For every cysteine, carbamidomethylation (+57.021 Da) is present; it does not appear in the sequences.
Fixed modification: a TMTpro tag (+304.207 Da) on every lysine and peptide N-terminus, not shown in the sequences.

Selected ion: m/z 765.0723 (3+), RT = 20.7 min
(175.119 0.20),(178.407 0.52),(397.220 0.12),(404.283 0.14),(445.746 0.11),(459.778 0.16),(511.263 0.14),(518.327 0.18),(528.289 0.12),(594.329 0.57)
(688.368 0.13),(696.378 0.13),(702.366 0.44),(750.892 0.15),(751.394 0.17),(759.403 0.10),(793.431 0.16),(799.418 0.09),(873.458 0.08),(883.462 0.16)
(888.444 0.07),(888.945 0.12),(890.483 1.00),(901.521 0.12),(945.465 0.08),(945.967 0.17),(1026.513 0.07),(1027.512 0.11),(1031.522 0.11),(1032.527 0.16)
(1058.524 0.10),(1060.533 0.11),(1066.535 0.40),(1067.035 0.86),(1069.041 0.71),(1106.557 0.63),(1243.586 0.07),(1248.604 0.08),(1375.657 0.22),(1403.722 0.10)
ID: VNPFRPGDSEPPPAPGAQR
Certainty: 99%
Mods: only the fixed ones | Calculated mass: 2292.1936 Da | From protein: Zyxin (ZYX, Q15942) | Position in protein: 36-54 | Measured neutral mass: 2292.195 Da | Residues the ladder does not order: P3-R5, P6-D8, S9-E10, P13-A14, P15-Q18
Matched peaks: 890.483 y9; 1106.557 y11; 594.329 b8^2; 702.366 b10^2; 1375.657 y14; 175.119 y1; 518.327 b2; 945.967 y18^2 isotope; 751.394 b11^2 isotope; 793.431 y8; 883.462 b14^2; 459.778 b5^2; 750.892 b11^2; 404.283 b1; 511.263 y5-NH3; 696.378 y7; 888.945 y17^2 isotope; 528.289 y5; 397.220 y8^2; 901.521 b5-NH3; 445.746 y9^2; 759.403 precursor-NH3^3; 1403.722 b10; 799.418 b12^2; 945.465 y18^2; 873.458 y9-NH3; 888.444 y17^2

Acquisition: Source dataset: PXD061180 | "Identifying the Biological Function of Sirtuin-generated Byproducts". The sample analysed here came from Homo sapiens. Cleavage enzyme: trypsin. Precursors were fragmented using HCD; instrument: Orbitrap Fusion Lumos.